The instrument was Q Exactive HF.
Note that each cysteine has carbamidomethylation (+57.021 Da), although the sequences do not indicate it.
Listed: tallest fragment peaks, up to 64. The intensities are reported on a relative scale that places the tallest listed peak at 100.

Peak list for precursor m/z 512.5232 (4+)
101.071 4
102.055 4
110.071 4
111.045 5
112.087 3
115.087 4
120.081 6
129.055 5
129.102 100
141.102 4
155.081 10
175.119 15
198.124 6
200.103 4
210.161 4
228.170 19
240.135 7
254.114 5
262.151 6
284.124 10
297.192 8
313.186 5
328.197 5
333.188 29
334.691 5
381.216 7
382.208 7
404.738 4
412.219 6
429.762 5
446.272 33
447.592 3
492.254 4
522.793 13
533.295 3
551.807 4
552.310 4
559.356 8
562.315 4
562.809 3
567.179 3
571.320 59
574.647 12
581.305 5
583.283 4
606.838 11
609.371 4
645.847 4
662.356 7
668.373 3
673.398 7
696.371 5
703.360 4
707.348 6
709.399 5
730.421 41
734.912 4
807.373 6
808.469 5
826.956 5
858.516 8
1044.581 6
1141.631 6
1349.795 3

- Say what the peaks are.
  Imm-Q = 101.071, Imm-E = 102.055, Imm-R-NH3 = 112.087, internal-PG = 155.081, y1 = 175.119, internal-QA = 200.103, b2-H2O = 210.161, b2 = 228.170, y2 = 262.151, internal-PGE = 284.124, b3-H3PO4 = 297.192, internal-PSK = 313.186, y6-H2O^2 = 328.197, y3 = 333.188, y11^3 = 381.216, b8-H3PO4^2 = 404.738, internal-PGEK = 412.219, y8^2 = 429.762, y4 = 446.272, y10^2 = 522.793, y5 = 559.356, y11-H2O^2 = 562.315, y11-NH3^2 = 562.809, y11^2 = 571.320, internal-PGEKGN = 583.283, y12^2 = 606.838, b6-H3PO4 = 609.371, y13-NH3^2 = 662.356, y6 = 673.398, b6 = 707.348, y7 = 730.421, y14^2 = 734.912, b8-H3PO4 = 808.469, y16^2 = 826.956, y8 = 858.516, y10 = 1044.581, y11 = 1141.631

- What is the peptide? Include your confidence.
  {"VKS[Phospho]PSKQAPGEKGNILASR": "very likely, 95%"}

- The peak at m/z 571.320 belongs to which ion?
  The ion y11^2 gives the peak at m/z 571.320; it corresponds to the last 11 residues (PGEKGNILASR), charge 2+.

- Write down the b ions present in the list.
  b2 and b6.

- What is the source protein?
  E3 ubiquitin-protein ligase UBR4 (UBR4, Q5T4S7), residues 623 to 641.